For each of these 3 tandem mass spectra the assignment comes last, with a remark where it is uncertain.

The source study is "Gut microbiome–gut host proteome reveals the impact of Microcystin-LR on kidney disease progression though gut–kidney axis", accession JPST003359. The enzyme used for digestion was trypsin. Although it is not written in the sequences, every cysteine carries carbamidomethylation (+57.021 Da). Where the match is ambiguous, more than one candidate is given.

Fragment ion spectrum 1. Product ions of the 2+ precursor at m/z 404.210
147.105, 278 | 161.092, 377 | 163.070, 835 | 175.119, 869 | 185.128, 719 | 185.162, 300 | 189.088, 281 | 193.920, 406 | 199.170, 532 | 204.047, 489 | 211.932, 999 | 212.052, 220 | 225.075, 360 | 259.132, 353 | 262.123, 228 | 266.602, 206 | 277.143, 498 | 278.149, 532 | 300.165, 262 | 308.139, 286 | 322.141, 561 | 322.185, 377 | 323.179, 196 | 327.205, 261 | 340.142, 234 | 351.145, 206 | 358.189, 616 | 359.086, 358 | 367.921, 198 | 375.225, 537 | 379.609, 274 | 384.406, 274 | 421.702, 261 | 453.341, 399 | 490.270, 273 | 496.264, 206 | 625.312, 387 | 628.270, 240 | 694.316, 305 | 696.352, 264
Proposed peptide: LAPGM[+15.9949]FR (70%); alternatively LAP[+15.9949]GMFR (15%)
Ion assignments, taking the likeliest candidate: 175.119 = y1, 185.128 = b2, 322.185 = y2, 694.316 = y6

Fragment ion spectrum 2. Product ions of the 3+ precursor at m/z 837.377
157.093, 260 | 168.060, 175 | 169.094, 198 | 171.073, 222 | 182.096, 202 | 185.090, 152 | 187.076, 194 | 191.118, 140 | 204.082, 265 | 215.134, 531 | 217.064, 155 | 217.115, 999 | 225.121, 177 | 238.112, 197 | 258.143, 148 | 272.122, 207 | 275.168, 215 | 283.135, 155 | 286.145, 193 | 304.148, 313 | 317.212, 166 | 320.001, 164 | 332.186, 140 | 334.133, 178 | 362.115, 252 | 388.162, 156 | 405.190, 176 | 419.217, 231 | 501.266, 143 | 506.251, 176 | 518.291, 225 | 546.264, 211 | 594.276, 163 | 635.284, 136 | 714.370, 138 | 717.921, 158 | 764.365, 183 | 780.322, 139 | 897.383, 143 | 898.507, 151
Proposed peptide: EIETYHNLLEGGQEDFESSGAGK (90%)
Ion assignments: 215.134 = a2, 419.217 = y5, 275.168 = y3, 764.365 = y8-H2O, 225.121 = b2-H2O, 506.251 = y6, 258.143 = y3-NH3, 897.383 = y9, 332.186 = y4, 635.284 = y7

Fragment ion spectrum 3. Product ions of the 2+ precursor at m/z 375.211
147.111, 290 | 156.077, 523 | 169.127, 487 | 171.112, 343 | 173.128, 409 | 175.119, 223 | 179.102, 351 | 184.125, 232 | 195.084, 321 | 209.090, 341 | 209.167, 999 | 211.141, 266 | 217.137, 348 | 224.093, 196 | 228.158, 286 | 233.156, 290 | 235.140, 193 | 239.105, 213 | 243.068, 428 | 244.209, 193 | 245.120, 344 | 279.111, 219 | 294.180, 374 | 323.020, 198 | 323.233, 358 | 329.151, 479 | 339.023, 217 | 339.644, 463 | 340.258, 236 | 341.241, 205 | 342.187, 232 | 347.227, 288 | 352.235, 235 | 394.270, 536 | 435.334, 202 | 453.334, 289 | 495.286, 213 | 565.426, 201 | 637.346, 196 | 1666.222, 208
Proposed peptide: VAGDIFK (75%)
Ion assignments: 294.180 = y2, 171.112 = b2, 147.111 = y1